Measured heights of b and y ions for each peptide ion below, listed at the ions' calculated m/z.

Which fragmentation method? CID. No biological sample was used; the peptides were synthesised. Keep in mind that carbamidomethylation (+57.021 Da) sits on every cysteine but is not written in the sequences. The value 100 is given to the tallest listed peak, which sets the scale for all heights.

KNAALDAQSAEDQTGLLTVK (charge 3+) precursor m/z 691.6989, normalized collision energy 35
[243.15,1] "b2"
[246.18,9] "y2"
[287.20,1] "y5(2+)"
[307.17,1] "b6(2+)"
[314.18,2] "b3"
[347.23,45] "y3"
[366.24,2] "y7(2+)"
[385.22,5] "b4"
[406.72,4] "b8(2+)"
[430.27,4] "y8(2+)"
[450.23,9] "b9(2+)"
[460.31,35] "y4"
[485.75,9] "b10(2+)"
[487.78,6] "y9(2+)"
[498.30,17] "b5"
[550.27,26] "b11(2+)"
[552.30,5] "y10(2+)"
[573.40,12] "y5"
[587.82,9] "y11(2+)"
[607.79,18] "b12(2+)"
[613.33,13] "b6"
[630.42,61] "y6"
[631.34,35] "y12(2+)"
[671.82,34] "b13(2+)"
[684.37,5] "b7"
[722.34,50] "b14(2+)"
[730.88,5] "y14(2+)"
[731.47,39] "y7"
[750.85,8] "b15(2+)"
[788.40,8] "y15(2+)"
[807.39,45] "b16(2+)"
[812.43,17] "b8"
[844.94,3] "y16(2+)"
[859.52,18] "y8"
[863.93,100] "b17(2+)"
[880.46,3] "y17(2+)"
[899.46,10] "b9"
[914.46,37] "b18(2+)"
[963.99,48] "b19(2+)"
[970.50,11] "b10"
[973.00,5] "y19(2+)"
[974.55,31] "y9"
[1099.54,9] "b11"
[1103.59,22] "y10"
[1174.63,5] "y11"
[1214.56,5] "b12"
[1261.66,4] "y12"
[1342.62,1] "b13"
[1389.72,1] "y13"
[1443.67,1] "b14"
[1613.78,1] "b16"

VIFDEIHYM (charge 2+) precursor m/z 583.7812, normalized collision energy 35
[213.16,21] "b2"
[282.14,1] "y4(2+)"
[313.12,3] "y2"
[346.66,1] "y5(2+)"
[360.23,4] "b3"
[404.17,1] "y6(2+)"
[427.72,1] "b7(2+)"
[450.18,9] "y3"
[475.26,3] "b4"
[477.70,15] "y7(2+)"
[509.26,2] "b8(2+)"
[534.25,2] "y8(2+)"
[563.26,8] "y4"
[604.30,3] "b5"
[692.31,5] "y5"
[717.38,5] "b6"
[807.33,14] "y6"
[854.44,4] "b7"
[954.40,100] "y7"
[1017.50,2] "b8"
[1067.49,2] "y8"

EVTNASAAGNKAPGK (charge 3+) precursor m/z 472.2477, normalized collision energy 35
[147.11,1] "y1"
[186.62,1] "y4(2+)"
[204.13,1] "y2"
[229.12,2] "b2"
[301.19,5] "y3"
[330.17,1] "b3"
[371.71,6] "y8(2+)"
[372.22,7] "y4"
[444.21,1] "b4"
[450.75,2] "y10(2+)"
[486.27,100] "y11(2+)"
[500.32,1] "y5"
[515.25,1] "b5"
[522.26,1] "b11(2+)"
[543.29,60] "y12(2+)"
[557.78,1] "b12(2+)"
[593.81,41] "y13(2+)"
[602.28,1] "b6"
[606.30,1] "b13(2+)"
[614.36,1] "y6"
[643.35,1] "y14(2+)"
[671.38,1] "y7"
[673.32,1] "b7"
[742.42,1] "y8"
[744.35,1] "b8"
[813.46,1] "y9"

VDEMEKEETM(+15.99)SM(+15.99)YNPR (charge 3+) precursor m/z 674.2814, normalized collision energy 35
[215.10,10] "b2"
[272.17,34] "y2"
[275.14,2] "y4(2+)"
[344.15,10] "b3"
[348.66,3] "y5(2+)"
[386.21,18] "y3"
[392.18,8] "y6(2+)"
[431.19,10] "b7(2+)"
[465.69,6] "y7(2+)"
[475.19,5] "b4"
[495.71,3] "b8(2+)"
[516.22,17] "y8(2+)"
[546.23,9] "b9(2+)"
[549.28,100] "y4"
[604.23,6] "b5"
[619.75,14] "b10(2+)"
[645.26,38] "y10(2+)"
[663.27,63] "b11(2+)"
[696.31,11] "y5"
[709.31,6] "y11(2+)"
[736.78,30] "b12(2+)"
[773.83,16] "y12(2+)"
[783.35,17] "y6"
[818.31,28] "b13(2+)"
[839.35,39] "y13(2+)"
[861.37,10] "b7"
[875.34,70] "b14(2+)"
[903.87,31] "y14(2+)"
[923.86,5] "b15(2+)"
[930.38,5] "y7"
[961.38,36] "y15(2+)"
[990.41,6] "b8"
[1031.43,2] "y8"
[1091.46,10] "b9"
[1160.47,1] "y9"
[1238.49,2] "b10"
[1325.52,1] "b11"

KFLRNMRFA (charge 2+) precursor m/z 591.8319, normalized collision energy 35
[237.12,4] "y2"
[273.18,1] "b4(2+)"
[276.17,2] "b2"
[330.20,1] "b5(2+)"
[389.25,3] "b3"
[393.22,8] "y3"
[397.71,4] "y6(2+)"
[454.25,11] "y7(2+)"
[473.77,73] "b7(2+)"
[524.26,29] "y4"
[527.78,30] "y8(2+)"
[545.36,19] "b4"
[547.31,100] "b8(2+)"
[638.31,23] "y5"
[659.40,4] "b5"
[790.44,7] "b6"
[794.41,5] "y6"
[907.49,4] "y7"
[946.54,2] "b7"
[1054.56,9] "y8"
[1093.61,1] "b8"

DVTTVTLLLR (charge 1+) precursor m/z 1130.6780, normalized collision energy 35
[316.15,1] "b3"
[401.29,2] "y3"
[417.20,1] "b4"
[514.37,2] "y4"
[516.27,2] "b5"
[615.42,3] "y5"
[617.31,3] "b6"
[714.49,4] "y6"
[730.40,3] "b7"
[815.53,4] "y7"
[843.48,2] "b8"
[916.58,3] "y8"
[956.57,1] "b9"
[1015.65,100] "y9"

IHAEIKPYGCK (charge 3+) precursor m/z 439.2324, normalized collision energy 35
[147.11,1] "y1"
[182.59,1] "y3(2+)"
[226.12,1] "b4(2+)"
[251.15,19] "b2"
[307.14,1] "y2"
[312.64,18] "y5(2+)"
[322.19,3] "b3"
[346.71,1] "b6(2+)"
[364.16,2] "y3"
[376.69,1] "y6(2+)"
[395.23,2] "b7(2+)"
[433.23,1] "y7(2+)"
[451.23,9] "b4"
[476.77,1] "b8(2+)"
[497.75,2] "y8(2+)"
[505.28,1] "b9(2+)"
[527.23,5] "y4"
[533.27,100] "y9(2+)"
[564.31,11] "b5"
[585.29,1] "b10(2+)"
[601.80,9] "y10(2+)"
[624.28,30] "y5"
[692.41,3] "b6"
[752.38,1] "y6"
[789.46,1] "b7"
[865.46,1] "y7"
[952.53,1] "b8"
[994.50,1] "y8"
[1009.55,1] "b9"
[1065.54,1] "y9"